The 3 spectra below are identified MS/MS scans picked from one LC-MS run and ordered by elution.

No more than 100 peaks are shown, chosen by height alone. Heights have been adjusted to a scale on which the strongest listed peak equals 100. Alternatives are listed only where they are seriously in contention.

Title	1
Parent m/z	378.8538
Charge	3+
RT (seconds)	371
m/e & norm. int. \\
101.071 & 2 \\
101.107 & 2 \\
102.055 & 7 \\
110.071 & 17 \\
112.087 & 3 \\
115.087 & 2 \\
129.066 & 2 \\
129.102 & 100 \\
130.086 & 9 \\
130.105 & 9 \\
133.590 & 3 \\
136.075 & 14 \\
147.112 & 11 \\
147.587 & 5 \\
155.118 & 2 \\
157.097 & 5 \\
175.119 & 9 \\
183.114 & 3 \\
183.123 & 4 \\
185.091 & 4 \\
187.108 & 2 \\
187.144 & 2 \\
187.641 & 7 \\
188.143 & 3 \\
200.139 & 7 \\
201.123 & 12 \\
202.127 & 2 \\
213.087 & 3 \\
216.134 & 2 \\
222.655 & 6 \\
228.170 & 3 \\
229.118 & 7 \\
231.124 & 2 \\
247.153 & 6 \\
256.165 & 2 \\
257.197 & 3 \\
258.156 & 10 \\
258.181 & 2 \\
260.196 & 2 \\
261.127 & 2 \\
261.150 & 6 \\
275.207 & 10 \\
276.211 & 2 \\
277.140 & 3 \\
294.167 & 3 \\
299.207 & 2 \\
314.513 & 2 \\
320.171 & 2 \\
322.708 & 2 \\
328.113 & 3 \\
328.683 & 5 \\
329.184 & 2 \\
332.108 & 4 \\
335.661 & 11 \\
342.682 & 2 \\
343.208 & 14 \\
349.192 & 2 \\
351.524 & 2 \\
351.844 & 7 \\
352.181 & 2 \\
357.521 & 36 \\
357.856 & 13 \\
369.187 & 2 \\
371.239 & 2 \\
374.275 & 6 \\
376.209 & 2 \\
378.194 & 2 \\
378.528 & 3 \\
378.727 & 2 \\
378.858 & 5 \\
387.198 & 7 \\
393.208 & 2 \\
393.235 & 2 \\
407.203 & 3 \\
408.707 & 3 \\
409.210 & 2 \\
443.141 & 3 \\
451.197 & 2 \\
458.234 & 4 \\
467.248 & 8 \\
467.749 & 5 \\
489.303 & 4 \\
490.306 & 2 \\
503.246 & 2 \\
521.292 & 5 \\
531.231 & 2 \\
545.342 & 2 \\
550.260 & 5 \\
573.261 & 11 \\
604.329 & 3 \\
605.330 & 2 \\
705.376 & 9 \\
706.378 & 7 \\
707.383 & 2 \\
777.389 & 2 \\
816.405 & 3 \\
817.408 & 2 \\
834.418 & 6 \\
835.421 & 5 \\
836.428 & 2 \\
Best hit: HRVQYEM(+15.99)R
ID confidence: fairly confident, 90%
Mass error: -0.4 ppm | Backbone bonds with an ion: 6 of 7 | Organism: Homo sapiens | Observed mass: 1133.540 Da
Fragment annotation: imm(Q) = 101.071; imm(E) = 102.055; imm(H) = 110.071; imm(R-NH3) = 112.087; imm(Y) = 136.075; b2^2+ = 147.587; y1 = 175.119; y2-CH4SO = 258.156; b4^2+ = 261.150; b2-NH3 = 277.140; b2 = 294.167; b5^2+ = 342.682; precursor-CH4SO^3+ = 357.521; precursor-CH4SO^3+ isotope = 357.856; b3-NH3 = 376.209; y3-CH4SO = 387.198; b3 = 393.235; b6^2+ = 407.203; y3 = 451.197; b4 = 521.292; y4-CH4SO = 550.260; y6-CH4SO = 777.389

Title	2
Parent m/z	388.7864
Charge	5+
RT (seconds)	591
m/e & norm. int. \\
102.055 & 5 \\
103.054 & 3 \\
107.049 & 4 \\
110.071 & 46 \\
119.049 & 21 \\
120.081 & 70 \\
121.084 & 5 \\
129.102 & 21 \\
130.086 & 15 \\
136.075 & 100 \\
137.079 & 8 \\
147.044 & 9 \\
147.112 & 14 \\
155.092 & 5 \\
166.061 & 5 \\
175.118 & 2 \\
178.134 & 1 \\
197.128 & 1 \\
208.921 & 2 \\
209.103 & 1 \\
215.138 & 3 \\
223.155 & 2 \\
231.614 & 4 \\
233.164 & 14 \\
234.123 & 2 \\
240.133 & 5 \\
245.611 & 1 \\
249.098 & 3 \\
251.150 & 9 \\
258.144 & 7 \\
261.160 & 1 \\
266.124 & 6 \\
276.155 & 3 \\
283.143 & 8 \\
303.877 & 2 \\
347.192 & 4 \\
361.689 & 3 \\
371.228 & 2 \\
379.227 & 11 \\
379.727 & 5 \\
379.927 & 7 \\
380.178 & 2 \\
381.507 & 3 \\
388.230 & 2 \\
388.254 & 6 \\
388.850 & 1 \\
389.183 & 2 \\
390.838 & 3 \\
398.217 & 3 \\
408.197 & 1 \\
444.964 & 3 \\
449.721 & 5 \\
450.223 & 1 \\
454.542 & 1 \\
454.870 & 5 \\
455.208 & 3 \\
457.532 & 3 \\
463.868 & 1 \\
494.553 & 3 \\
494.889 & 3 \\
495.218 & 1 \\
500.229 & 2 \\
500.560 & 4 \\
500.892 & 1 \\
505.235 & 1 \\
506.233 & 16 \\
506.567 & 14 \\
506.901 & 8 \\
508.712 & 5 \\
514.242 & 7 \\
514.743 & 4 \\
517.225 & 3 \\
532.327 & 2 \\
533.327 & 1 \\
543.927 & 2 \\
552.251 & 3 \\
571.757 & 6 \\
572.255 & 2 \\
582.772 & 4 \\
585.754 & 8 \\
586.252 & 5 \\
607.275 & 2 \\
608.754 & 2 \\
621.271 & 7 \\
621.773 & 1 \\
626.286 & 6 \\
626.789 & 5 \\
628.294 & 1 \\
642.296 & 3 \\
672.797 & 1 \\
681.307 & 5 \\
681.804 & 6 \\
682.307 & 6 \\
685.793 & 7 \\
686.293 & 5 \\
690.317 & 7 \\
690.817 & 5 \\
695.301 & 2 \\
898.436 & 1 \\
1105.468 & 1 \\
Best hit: YFLHQSHEEREHAEK
ID confidence: confident, 99%
Mass error: -0.9 ppm | Backbone bonds with an ion: 10 of 14 | Organism: Homo sapiens | Observed mass: 1938.896 Da
Fragment annotation: imm(E) = 102.055; imm(H) = 110.071; imm(F) = 120.081; imm(F) isotope = 121.084; y1-H2O = 129.102; y1-NH3 = 130.086; imm(Y) = 136.075; imm(Y) isotope = 137.079; y1 = 147.112; int HA = 209.103; int LH-CO = 223.155; int FL-CO = 233.164; int LH = 251.150; y2-H2O = 258.144; int FL = 261.160; int HQ = 266.124; y2 = 276.155; a2 = 283.143; y3 = 347.192; b6-NH3^2+ = 380.178; int FLH = 398.217; y7^2+ = 449.721; y7^2+ isotope = 450.223; y8-H2O^2+ = 505.235; y12^3+ = 506.233; y12^3+ isotope = 506.567; y12^3+ 2nd isotope = 506.901; y8^2+ = 514.242; y8^2+ isotope = 514.743; y13^3+ = 543.927; int HEER = 552.251; y9^2+ = 582.772; y10^2+ = 626.286; y10^2+ isotope = 626.789; y11-H2O^2+ = 681.307; y11-NH3^2+ = 681.804; y11-NH3^2+ isotope = 682.307; y11^2+ = 690.317; y11^2+ isotope = 690.817; y7 = 898.436

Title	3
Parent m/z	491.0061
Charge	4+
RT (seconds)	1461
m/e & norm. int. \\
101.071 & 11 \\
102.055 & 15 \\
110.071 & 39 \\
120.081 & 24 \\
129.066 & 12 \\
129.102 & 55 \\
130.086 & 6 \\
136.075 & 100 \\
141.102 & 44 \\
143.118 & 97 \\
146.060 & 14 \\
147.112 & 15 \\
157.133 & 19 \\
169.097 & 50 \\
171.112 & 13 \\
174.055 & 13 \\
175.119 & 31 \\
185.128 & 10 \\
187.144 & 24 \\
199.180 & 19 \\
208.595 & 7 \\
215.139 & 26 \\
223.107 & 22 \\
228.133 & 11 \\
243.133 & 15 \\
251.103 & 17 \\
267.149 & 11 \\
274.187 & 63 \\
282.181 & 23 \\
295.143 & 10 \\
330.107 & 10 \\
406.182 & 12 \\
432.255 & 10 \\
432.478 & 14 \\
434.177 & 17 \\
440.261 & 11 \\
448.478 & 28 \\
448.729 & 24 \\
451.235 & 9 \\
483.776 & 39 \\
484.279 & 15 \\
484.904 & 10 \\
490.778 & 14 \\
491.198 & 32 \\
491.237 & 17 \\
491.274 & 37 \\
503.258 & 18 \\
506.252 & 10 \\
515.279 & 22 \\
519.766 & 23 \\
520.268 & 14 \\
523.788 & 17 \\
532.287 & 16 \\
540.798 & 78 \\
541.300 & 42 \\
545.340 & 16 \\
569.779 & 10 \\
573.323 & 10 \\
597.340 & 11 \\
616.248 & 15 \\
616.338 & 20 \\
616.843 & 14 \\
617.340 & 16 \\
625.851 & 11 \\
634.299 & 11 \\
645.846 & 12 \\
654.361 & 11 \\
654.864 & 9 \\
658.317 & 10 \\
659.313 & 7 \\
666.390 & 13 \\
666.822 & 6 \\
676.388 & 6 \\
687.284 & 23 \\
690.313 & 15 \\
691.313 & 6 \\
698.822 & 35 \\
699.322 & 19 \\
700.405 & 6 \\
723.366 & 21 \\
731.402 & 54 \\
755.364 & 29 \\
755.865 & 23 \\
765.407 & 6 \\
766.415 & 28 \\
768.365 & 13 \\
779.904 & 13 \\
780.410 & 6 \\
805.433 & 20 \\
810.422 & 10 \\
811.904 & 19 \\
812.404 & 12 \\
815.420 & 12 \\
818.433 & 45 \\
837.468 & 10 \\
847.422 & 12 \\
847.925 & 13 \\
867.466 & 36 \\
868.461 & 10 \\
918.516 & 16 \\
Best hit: GIPALIENDHHM(+15.99)NSIRK
ID confidence: confident, 99%
Mass error: +0.2 ppm | Backbone bonds with an ion: 9 of 16 | Organism: Homo sapiens | Observed mass: 1959.995 Da
Fragment annotation: imm(E) = 102.055; imm(H) = 110.071; y1-H2O = 129.102; y1-NH3 = 130.086; a2 = 143.118; y1 = 147.112; b2 = 171.112; y15^4+ = 448.478; y15^4+ isotope = 448.729; y7^2+ = 451.235; y8^2+ = 519.766; y8^2+ isotope = 520.268; y10^2+ = 634.299; y11-CH4SO^2+ = 666.822; y11-NH3^2+ = 690.313; y11^2+ = 698.822; y11^2+ isotope = 699.322; y6-CH4SO = 700.405; y12-CH4SO^2+ = 723.366; y12^2+ = 755.364; y12^2+ isotope = 755.865; y13-CH4SO^2+ = 779.904; y13-CH4SO^2+ isotope = 780.410; y13^2+ = 811.904; y13^2+ isotope = 812.404; y14-CH4SO^2+ = 815.420; y7-CH4SO = 837.468; y14^2+ = 847.422; y14^2+ isotope = 847.925

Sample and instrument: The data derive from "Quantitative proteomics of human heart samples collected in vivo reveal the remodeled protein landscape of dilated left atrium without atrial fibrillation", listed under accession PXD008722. The biological material was derived from Homo sapiens. The sample was digested using trypsin. For these measurements the instrument was Q Exactive and fragmentation was done by HCD.